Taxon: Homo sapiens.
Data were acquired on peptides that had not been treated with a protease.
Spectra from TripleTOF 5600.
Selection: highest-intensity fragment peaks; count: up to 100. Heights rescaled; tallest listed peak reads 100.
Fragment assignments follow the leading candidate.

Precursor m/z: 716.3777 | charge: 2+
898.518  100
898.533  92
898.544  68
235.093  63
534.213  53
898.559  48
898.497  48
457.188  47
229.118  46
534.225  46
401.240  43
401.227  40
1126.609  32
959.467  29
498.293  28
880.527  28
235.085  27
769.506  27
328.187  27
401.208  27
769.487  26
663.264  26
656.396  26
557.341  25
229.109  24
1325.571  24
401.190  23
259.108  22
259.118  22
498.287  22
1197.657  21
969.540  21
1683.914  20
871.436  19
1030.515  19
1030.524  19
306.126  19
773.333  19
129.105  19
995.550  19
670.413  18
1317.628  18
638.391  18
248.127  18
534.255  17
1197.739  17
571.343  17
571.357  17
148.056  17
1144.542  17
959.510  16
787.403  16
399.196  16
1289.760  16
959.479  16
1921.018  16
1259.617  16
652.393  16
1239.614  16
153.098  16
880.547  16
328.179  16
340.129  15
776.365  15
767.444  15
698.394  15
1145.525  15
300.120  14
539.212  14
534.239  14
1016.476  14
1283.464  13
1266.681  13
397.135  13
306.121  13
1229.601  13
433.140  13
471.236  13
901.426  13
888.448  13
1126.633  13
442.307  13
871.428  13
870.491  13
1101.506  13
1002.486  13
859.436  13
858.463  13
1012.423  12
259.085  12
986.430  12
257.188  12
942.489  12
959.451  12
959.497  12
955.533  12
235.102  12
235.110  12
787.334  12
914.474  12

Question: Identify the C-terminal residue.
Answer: Glutamate (E)

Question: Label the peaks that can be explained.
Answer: 148.056 -> y1 +E, 235.093 -> y2 +S, 306.126 -> y3 +A, 534.225 -> y5 +PM, 663.264 -> y6 +E, 776.365 -> y7 +I, 229.118 -> b2 +DI, 328.187 -> b3 +V, 557.341 -> b5 +KT, 656.396 -> b6 +V, 769.487 -> b7 +I, 898.518 -> b8 +E, 995.550 -> b9 +P, 498.293 -> b9++, 1126.609 -> b10 +M, 1197.657 -> b11 +A, 638.391 -> b6-H2O, 880.527 -> b8-H2O, 1266.681 -> b12-H2O, 442.307 -> int(IVKT)

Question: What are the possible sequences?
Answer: DIVKTVIEPMASE
Conf.: confident, 99%
Lower-ranked matches: none found

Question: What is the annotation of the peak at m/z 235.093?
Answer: The signal at m/z 235.093 is annotated y2: the last 2 residues (SE), charge 1+.

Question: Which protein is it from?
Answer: Plasma membrane calcium-transporting ATPase 1 (ATP2B1, P20020), residues 631 to 643.

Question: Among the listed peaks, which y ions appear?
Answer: y1, y2, y3, y5, y6 and y7.